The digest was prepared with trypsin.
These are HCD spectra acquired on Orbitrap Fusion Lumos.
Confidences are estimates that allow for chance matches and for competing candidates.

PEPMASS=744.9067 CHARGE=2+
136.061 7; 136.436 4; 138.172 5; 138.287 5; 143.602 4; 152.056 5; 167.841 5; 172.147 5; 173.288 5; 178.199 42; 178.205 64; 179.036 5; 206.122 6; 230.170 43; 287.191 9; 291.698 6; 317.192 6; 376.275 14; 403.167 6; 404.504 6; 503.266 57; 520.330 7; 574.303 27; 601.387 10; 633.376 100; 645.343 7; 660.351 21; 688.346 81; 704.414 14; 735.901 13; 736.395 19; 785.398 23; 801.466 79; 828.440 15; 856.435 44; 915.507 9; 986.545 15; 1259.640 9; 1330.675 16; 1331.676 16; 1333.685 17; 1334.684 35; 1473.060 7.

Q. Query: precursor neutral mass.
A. The m/z less the proton mass (1.00728), all multiplied by 2, is 1487.799 Da.

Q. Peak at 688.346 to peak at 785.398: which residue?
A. A gap of 97.052 fits proline (P), residue mass 97.053.

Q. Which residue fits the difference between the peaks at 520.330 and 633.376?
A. With a residue mass of 113.048, proline (P) with oxidation matches the gap of 113.046.

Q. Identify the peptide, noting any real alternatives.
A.
#1 [TMT6plex]-GTDANPAP[Oxidation]GSK[TMT6plex], probability 90%

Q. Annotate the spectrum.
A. 230.170 = intact tag, 287.191 = b(1), 376.275 = y(1), 503.266 = b(3), 520.330 = y(3), 574.303 = b(4), 633.376 = y(4), 660.351 = a(5), 688.346 = b(5), 704.414 = y(5), 735.901 = precursor-H2O++, 736.395 = precursor-NH3++, 785.398 = b(6), 801.466 = y(6), 828.440 = a(7), 856.435 = b(7), 915.507 = y(7), 986.545 = y(8)

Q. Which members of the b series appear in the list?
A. b1, b3, b4, b5, b6 and b7.

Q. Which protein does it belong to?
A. Extracellular matrix protein 1 (Ecm1, Q61508), residues 547 to 557 (not unique: other genes encoding it, 2).

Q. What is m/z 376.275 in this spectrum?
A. m/z: 376.275 | Ion: y(1) | Description: the last residue (K), charge 1+

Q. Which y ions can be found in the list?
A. y1, y3, y4, y5, y6, y7 and y8.